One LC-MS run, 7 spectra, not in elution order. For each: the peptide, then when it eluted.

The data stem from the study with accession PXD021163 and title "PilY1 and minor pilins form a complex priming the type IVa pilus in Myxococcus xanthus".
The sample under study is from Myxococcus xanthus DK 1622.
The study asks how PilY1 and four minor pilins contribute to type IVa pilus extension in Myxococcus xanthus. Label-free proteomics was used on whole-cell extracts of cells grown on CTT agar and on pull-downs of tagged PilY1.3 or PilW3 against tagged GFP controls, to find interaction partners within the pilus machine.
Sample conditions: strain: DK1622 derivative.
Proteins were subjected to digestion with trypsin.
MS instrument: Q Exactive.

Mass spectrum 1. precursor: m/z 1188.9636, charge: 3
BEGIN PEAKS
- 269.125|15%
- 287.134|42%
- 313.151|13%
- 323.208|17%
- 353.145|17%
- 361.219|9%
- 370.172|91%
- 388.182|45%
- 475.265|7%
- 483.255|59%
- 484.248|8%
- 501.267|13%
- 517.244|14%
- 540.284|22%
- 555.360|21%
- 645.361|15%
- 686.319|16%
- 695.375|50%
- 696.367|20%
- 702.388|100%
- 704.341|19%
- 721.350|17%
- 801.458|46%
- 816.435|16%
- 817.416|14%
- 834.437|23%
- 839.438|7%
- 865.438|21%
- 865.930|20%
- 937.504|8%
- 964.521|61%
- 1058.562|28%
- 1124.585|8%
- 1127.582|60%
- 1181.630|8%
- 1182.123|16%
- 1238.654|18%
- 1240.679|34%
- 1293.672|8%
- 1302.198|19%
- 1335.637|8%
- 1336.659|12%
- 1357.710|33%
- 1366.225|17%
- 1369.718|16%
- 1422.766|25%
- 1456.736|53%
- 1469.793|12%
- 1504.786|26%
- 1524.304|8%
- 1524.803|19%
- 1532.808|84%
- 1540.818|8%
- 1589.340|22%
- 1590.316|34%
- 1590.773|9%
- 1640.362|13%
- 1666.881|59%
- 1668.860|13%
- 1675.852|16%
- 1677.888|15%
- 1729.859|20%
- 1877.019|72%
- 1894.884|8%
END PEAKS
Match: TNATIGYIQQLDQNKPLPISELYYVGGINSVR
How sure: high, 99%
Other possibilities: none
Labelled peaks: 361.219 is y3 +SVR, 475.265 is y4 +N, 645.361 is y6 +GI, 702.388 is y7 +G, 801.458 is y8 +V, 964.521 is y9 +Y, 1127.582 is y10 +Y, 1240.679 is y11 +L, 1369.718 is y12 +E, 1456.736 is y13 +S, 1666.881 is y15 +PI, 1877.019 is y17 +PL, 1181.630 is y21²⁺, 1302.198 is y23²⁺ +QL, 1366.225 is y24²⁺ +Q, 1422.766 is y25²⁺ +I, 1532.808 is y27²⁺ +GY, 1589.340 is y28²⁺ +I, 287.134 is b3 +TNA, 388.182 is b4 +T, 501.267 is b5 +I, 721.350 is b7 +GY, 834.437 is b8 +I, 1293.672 is y23-NH3²⁺, 1357.710 is y24-NH3²⁺, 1524.304 is y27-NH3²⁺, 269.125 is b3-H2O, 370.172 is b4-H2O, 483.255 is b5-H2O, 540.284 is b6-H2O, 816.435 is b8-H2O, 817.416 is b8-NH3, 1182.123 is y21²⁺ M+1, 1524.803 is y27-NH3²⁺ M+1
Recorded at 102.8 min

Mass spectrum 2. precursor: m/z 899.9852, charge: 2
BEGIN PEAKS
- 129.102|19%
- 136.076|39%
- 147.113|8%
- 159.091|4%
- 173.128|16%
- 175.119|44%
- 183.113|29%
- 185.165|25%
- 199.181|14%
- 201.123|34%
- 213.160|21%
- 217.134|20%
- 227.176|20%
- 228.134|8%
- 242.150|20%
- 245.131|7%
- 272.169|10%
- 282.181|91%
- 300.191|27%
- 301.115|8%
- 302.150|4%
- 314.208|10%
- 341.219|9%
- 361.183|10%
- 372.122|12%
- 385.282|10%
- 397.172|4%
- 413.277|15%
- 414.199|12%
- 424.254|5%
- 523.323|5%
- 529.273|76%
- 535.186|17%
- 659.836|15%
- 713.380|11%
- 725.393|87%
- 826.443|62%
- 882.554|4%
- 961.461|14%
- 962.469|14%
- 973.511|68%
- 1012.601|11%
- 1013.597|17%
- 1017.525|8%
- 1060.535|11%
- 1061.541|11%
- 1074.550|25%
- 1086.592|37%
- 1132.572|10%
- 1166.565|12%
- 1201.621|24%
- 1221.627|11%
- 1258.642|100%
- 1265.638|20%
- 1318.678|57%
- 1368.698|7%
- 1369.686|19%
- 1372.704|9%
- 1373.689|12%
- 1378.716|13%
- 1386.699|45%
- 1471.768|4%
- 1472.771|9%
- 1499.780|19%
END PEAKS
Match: VTVLQGDLFTPVPAGER
How sure: high, 99%
Other possibilities: none
Labelled peaks: 175.119 is y1 +R, 361.183 is y3 +GE, 529.273 is y5 +PA, 725.393 is y7 +PV, 826.443 is y8 +T, 973.511 is y9 +F, 1086.592 is y10 +L, 1201.621 is y11 +D, 1258.642 is y12 +G, 1386.699 is y13 +Q, 1499.780 is y14 +L, 201.123 is b2 +VT, 300.191 is b3 +V, 413.277 is b4 +L, 713.380 is b7 +QGD, 1368.698 is y13-H2O, 1369.686 is y13-NH3, 183.113 is b2-H2O, 282.181 is b3-H2O, 523.323 is b5-H2O, 173.128 is a2, 385.282 is a4, 185.165 is VL-CO internal, 213.160 is VL internal, 242.150 is LQ internal, 301.115 is QGD internal, 314.208 is TVL internal, 341.219 is VLQ internal, 414.199 is LQGD internal
Recorded at 77.9 min

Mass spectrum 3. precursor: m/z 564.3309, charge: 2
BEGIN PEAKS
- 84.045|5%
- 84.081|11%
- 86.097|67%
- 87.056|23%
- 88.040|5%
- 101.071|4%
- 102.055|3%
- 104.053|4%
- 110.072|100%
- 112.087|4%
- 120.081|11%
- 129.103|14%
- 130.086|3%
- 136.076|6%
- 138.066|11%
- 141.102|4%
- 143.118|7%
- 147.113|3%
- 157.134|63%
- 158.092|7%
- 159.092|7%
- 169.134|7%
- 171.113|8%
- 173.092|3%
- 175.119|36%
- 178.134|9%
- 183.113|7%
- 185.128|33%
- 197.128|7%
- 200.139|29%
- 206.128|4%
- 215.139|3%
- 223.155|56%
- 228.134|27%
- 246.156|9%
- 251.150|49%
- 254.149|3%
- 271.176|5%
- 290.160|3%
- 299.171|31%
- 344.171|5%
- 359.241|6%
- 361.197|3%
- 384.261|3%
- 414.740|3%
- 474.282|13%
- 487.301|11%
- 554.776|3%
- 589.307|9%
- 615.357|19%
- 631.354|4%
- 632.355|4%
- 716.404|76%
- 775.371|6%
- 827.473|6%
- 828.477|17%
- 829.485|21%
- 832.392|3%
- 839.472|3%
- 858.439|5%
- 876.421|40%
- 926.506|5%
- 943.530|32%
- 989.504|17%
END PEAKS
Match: ALNITQQIAR
How sure: high, 99%
Other possibilities: none
Labelled peaks: 175.119 is y1 +R, 246.156 is y2 +A, 359.241 is y3 +I, 487.301 is y4 +Q, 615.357 is y5 +Q, 716.404 is y6 +T, 829.485 is y7 +I, 943.530 is y8 +N, 185.128 is b2 +AL, 299.171 is b3 +N, 158.092 is y1-NH3, 926.506 is y8-NH3, 157.134 is a2, 271.176 is a3, 197.128 is IT-H2O internal, 200.139 is LN-CO internal, 215.139 is IT internal, 228.134 is LN internal, 84.045 is imm(Q-NH3), 86.097 is imm(L/I), 87.056 is imm(N), 101.071 is imm(Q), 112.087 is imm(R-NH3)
Recorded at 44.5 min

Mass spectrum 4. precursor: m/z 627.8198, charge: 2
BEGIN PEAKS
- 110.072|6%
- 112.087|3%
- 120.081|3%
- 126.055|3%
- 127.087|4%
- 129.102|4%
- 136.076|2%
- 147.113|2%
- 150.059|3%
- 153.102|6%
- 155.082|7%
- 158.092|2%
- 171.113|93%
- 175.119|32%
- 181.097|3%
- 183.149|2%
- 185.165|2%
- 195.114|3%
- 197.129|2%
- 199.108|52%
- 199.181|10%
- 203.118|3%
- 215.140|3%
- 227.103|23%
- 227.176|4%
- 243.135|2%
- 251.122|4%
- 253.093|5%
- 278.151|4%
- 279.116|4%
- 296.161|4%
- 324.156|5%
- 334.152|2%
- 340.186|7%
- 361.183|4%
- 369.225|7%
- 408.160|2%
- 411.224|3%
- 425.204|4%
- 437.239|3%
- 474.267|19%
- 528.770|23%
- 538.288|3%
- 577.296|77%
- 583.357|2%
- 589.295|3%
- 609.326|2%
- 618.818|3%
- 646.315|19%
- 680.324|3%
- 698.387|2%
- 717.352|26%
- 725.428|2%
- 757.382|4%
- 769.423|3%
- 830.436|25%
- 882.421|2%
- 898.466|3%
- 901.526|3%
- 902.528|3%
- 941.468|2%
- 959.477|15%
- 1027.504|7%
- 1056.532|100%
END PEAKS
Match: TPPELAGDIADR
How sure: high, 99%
Other possibilities: none
Labelled peaks: 175.119 is y1 +R, 361.183 is y3 +AD, 474.267 is y4 +I, 589.295 is y5 +D, 646.315 is y6 +G, 717.352 is y7 +A, 830.436 is y8 +L, 959.477 is y9 +E, 1056.532 is y10 +P, 528.770 is y10²⁺, 577.296 is y11²⁺ +P, 199.108 is b2 +TP, 296.161 is b3 +P, 425.204 is b4 +E, 538.288 is b5 +L, 609.326 is b6 +A, 158.092 is y1-NH3, 941.468 is y9-H2O, 181.097 is b2-H2O, 278.151 is b3-H2O, 171.113 is a2, 618.818 is parent-H2O²⁺, 195.114 is PP internal, 215.140 is EL-CO internal, 227.103 is PE internal, 243.135 is EL internal, 324.156 is PPE internal, 340.186 is PEL internal, 411.224 is PELA internal, 437.239 is PPEL internal, 112.087 is imm(R-NH3)
Recorded at 41.4 min

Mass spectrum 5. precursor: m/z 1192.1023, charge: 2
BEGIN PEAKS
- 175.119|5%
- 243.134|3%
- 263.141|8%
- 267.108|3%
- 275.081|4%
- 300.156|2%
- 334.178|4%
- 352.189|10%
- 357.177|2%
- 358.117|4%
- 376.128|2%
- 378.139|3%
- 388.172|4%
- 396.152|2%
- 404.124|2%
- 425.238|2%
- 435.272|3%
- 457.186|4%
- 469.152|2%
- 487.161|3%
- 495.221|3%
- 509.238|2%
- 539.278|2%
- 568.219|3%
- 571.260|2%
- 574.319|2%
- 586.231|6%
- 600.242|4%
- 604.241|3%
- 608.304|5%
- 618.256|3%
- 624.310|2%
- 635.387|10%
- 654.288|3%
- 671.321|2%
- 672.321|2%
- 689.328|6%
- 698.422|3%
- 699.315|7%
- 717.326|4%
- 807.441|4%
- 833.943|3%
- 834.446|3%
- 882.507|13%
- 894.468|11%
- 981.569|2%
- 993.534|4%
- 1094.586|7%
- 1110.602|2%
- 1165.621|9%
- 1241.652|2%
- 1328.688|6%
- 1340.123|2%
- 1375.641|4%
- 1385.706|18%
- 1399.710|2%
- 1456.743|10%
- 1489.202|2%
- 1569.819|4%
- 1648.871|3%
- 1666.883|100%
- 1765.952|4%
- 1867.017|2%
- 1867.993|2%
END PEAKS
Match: LEGGC(+57.02)TVPLAGYATVSGDTVFLR
How sure: high, 99%
Other possibilities: none
Labelled peaks: 175.119 is y1 +R, 435.272 is y3 +FL, 635.387 is y5 +TV, 807.441 is y7 +GD, 894.468 is y8 +S, 993.534 is y9 +V, 1094.586 is y10 +T, 1165.621 is y11 +A, 1328.688 is y12 +Y, 1385.706 is y13 +G, 1456.743 is y14 +A, 1569.819 is y15 +L, 1666.883 is y16 +P, 833.943 is y16²⁺, 1765.952 is y17 +V, 243.134 is b2 +LE, 300.156 is b3 +G, 357.177 is b4 +G, 618.256 is b6 +C(+57.02)T, 717.326 is b7 +V, 1648.871 is y16-H2O, 600.242 is b6-H2O, 699.315 is b7-H2O, 689.328 is a7, 275.081 is GGC(+57.02) internal, 376.128 is GGC(+57.02)T internal, 404.124 is EGGC(+57.02) internal, 834.446 is y16²⁺ M+1
Recorded at 90.9 min

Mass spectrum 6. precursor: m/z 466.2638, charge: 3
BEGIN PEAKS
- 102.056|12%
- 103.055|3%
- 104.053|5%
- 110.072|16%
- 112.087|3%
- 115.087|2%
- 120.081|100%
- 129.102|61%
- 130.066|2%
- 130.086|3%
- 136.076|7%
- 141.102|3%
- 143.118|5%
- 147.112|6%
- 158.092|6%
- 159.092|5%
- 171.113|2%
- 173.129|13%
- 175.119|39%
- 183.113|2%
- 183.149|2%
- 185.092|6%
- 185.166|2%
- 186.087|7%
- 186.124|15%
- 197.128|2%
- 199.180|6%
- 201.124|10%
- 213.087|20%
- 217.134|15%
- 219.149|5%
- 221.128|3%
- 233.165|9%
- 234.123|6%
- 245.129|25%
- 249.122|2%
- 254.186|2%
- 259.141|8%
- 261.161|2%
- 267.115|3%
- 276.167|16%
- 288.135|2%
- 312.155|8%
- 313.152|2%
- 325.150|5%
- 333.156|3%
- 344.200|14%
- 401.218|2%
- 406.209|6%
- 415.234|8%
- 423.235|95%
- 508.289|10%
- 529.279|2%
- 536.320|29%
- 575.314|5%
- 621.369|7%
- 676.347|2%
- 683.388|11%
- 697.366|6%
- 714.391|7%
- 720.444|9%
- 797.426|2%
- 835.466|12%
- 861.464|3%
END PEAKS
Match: GKPFVANFIFTR
How sure: high, 99%
Other possibilities: none
Labelled peaks: 175.119 is y1 +R, 276.167 is y2 +T, 423.235 is y3 +F, 536.320 is y4 +I, 683.388 is y5 +F, 797.426 is y6 +N, 186.124 is b2 +GK, 714.391 is b7, 861.464 is b8 +F, 158.092 is y1-NH3, 259.141 is y2-NH3, 406.209 is y3-NH3, 697.366 is b7-NH3, 143.118 is VA-CO internal, 171.113 is VA internal, 186.087 is AN internal, 217.134 is PF-CO internal, 221.128 is FT-CO internal, 233.165 is FI-CO internal, 245.129 is PF internal, 249.122 is FT internal, 261.161 is FI internal, 333.156 is ANF internal, 344.200 is PFV internal, 415.234 is PFVA internal, 529.279 is PFVAN internal, 676.347 is PFVANF internal, 112.087 is imm(R-NH3), 120.081 is imm(F)
Recorded at 74.6 min

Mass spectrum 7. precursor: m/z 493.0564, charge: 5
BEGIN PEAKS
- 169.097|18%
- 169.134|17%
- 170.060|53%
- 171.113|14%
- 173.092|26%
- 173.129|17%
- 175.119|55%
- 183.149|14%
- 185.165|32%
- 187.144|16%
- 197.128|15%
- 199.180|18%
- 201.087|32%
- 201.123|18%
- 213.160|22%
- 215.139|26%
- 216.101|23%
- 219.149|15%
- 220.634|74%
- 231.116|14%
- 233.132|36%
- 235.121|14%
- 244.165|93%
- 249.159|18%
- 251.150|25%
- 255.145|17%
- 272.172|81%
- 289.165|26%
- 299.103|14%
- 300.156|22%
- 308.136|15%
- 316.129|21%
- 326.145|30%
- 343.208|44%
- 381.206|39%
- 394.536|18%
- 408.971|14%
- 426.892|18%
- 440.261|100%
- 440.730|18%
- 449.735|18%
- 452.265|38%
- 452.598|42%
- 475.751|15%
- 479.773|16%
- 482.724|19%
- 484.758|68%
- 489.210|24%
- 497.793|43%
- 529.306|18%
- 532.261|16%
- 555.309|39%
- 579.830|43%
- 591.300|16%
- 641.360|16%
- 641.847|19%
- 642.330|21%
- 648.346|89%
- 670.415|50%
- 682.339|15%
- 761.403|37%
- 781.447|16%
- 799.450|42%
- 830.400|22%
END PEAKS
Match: STHYLLDLHVTPWHPSHPAPR
How sure: high, 99%
Other possibilities: none
Labelled peaks: 175.119 is y1 +R, 272.172 is y2 +P, 343.208 is y3 +A, 440.261 is y4 +P, 220.634 is y4²⁺, 289.165 is y5²⁺ +H, 761.403 is y7 +PS, 381.206 is y7²⁺, 449.735 is y8²⁺ +H, 300.156 is y8³⁺, 591.300 is y10²⁺ +PW, 394.536 is y10³⁺, 326.145 is b3 +STH, 489.210 is b4 +Y, 830.400 is b7 +LLD, 255.145 is y2-NH3, 440.730 is y8-H2O²⁺, 308.136 is b3-H2O
Recorded at 57.0 min